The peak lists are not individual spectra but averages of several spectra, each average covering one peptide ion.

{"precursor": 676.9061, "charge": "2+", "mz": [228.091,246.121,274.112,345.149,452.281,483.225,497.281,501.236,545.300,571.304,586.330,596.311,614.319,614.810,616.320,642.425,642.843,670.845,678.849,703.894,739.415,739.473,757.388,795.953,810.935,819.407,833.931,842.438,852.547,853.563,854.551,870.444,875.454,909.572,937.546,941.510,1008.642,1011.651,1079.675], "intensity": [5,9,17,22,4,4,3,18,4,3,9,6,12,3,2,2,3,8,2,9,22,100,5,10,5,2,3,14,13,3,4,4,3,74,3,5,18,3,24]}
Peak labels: {"642.425": "y6", "739.473": "y7", "852.547": "y8", "909.572": "y9", "1008.642": "y10", "1079.675": "y11", "274.112": "b2", "345.149": "b3", "501.236": "b5", "614.319": "b6", "483.225": "b5-H2O", "596.311": "b6-H2O", "246.121": "a2", "586.330": "a6", "452.281": "internal-PLGLA", "853.563": "y8 iso1"}
Ranked matches:
* SWAVGIPLGLAIR, probability 0.99
Molecular formula: C64H105N17O15
Monoisotopic mass: 1351.7976 Da
Backbone bonds with an ion: 6 of 12

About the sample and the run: The sample comes from Zea mays. Fragmentation type: CID.